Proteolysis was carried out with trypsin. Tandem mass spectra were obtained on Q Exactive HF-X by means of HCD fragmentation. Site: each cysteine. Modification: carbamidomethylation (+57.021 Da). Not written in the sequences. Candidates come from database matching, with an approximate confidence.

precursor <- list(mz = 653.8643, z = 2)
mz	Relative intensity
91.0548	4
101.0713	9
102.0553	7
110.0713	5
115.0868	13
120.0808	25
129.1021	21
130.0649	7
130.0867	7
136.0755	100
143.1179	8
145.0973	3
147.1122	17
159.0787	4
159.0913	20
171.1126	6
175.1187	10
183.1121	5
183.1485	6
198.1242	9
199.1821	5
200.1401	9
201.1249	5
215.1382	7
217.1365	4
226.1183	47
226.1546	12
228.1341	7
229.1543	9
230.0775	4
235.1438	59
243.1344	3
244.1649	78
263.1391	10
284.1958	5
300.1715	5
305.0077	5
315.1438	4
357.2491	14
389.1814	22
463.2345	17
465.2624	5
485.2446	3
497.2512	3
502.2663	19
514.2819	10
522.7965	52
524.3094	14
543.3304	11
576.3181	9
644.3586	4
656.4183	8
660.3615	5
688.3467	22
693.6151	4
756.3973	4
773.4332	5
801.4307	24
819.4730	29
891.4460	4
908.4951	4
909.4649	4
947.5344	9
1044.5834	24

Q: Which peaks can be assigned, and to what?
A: {"147.1122": "y1 +K", "244.1649": "y2 +P", "357.2491": "y3 +L", "543.3304": "y4 +W", "656.4183": "y5 +I", "819.4730": "y6 +Y", "947.5344": "y7 +Q", "1044.5834": "y8 +P", "522.7965": "y8²⁺", "263.1391": "b2 +VY", "129.1021": "y1-H2O", "130.0867": "y1-NH3", "226.1546": "y2-H2O", "514.2819": "y8-NH3²⁺", "235.1438": "a2", "198.1242": "PQ-CO internal", "226.1183": "PQ internal", "300.1715": "IW internal", "389.1814": "YPQ internal", "463.2345": "YIW internal", "502.2663": "PQYI internal", "576.3181": "YIWL internal", "688.3467": "PQYIW internal", "801.4307": "PQYIWL internal", "101.0713": "Imm-Q", "136.0755": "Imm-Y", "159.0913": "Imm-W"}

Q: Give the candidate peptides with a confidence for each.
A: VYPQYIWLPK, near certain

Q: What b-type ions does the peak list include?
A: b2.

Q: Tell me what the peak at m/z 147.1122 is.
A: Peak m/z 147.1122 -> y1: the last residue (K), charge 1+.

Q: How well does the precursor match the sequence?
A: The expected m/z is 653.8633, making the error +1.5 ppm.

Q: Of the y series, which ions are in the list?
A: y1, y2, y3, y4, y5, y6, y7 and y8.